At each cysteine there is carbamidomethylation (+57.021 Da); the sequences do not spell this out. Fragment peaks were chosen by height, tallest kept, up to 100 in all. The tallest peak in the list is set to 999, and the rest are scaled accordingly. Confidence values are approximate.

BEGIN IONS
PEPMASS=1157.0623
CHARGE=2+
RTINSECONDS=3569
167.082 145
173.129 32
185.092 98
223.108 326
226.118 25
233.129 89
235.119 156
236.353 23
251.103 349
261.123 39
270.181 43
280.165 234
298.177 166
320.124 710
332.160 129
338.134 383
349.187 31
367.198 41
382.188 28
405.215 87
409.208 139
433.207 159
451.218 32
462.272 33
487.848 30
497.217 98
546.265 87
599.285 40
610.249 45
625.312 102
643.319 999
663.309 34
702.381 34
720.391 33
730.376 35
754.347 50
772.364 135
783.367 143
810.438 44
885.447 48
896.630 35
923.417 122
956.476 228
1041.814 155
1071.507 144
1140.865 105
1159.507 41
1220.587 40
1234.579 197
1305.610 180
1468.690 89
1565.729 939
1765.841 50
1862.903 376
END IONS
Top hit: SYSLPSLPYAYDALEPHFDK
Posterior probability: 99%
Runners-up: none
PTMs: none
Precursor error: +4.3 ppm
Intensity explained: 87%
Bond coverage: 15 of 19
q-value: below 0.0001
Neutral mass: 2312.110 Da
Stretches of unproven order: S1-Y2, S6-L7, F18-K20
Fragment ions: 409.208 y3 | 546.265 y4 | 643.319 y5 | 772.364 y6 | 885.447 y7 | 956.476 y8 | 1071.507 y9 | 1234.579 y10 | 1305.610 y11 | 1468.690 y12 | 1565.729 y13 | 783.367 y13++ | 1765.841 y15 | 1862.903 y16 | 251.103 b2 | 338.134 b3 | 451.218 b4 | 625.312 y5-H2O | 754.347 y6-H2O | 320.124 b3-H2O | 433.207 b4-H2O | 730.376 b7-H2O | 223.108 a2 | 167.082 int. PS-H2O | 185.092 int. PS | 233.129 int. PY-CO | 235.119 int. PH | 261.123 int. PY | 280.165 int. SLP-H2O | 298.177 int. SLP | 332.160 int. PYA | 382.188 int. PHF | 497.217 int. PHFD | 610.249 int. PYAYD

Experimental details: The sample was digested using trypsin. The instrument in this experiment was Q Exactive HF; ions were fragmented by HCD.